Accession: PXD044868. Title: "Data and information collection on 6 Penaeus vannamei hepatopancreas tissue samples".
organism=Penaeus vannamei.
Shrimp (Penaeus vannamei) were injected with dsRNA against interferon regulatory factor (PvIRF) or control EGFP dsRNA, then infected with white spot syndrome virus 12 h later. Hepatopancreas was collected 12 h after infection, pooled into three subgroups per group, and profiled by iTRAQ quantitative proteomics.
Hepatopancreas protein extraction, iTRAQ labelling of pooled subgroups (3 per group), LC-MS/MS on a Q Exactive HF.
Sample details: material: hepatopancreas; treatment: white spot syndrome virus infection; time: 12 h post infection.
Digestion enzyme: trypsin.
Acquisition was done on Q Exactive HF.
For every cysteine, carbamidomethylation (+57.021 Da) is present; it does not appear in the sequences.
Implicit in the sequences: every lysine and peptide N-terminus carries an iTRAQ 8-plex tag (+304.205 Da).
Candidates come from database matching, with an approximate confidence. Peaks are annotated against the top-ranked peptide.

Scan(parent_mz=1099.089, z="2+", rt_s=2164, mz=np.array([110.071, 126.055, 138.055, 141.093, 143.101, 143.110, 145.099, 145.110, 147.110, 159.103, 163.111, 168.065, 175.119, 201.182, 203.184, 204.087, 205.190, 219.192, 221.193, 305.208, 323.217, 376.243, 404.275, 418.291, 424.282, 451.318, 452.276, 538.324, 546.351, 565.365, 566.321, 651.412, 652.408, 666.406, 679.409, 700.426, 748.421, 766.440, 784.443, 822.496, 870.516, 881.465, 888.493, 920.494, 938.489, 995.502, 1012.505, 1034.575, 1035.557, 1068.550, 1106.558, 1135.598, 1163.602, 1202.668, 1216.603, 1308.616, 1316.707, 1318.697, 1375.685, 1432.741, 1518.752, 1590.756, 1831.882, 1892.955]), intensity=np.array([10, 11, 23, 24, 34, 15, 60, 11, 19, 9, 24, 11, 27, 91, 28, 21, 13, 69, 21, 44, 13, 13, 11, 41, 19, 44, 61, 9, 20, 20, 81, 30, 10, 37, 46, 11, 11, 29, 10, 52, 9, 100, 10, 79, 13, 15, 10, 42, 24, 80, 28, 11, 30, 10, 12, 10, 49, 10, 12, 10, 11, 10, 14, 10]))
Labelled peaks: y1+ 451.318, y2+ 565.365, y3+ 666.406, y5+ 822.496, y7+ 1034.575, y9+ 1202.668, y11+ 1316.707, y13+ 1518.752, b1+ 452.276, b2+ 566.321, b3+ 679.409, b4+ 766.440, b5+ 881.465, b6+ 938.489, b7+ 995.502, b9+ 1163.602, b11+ 1375.685, b4-H2O+ 748.421, a1+ 424.282, a2+ 538.324, a3+ 651.412, a9+ 1135.598
Shortlist:
* FNISN(deam)GGPAPDGVTNK, probability 99%
PTMs: deamidation on N5 | Explained intensity: 42% | Stretches of unproven order: P8-A9, P10-D11, G12-V13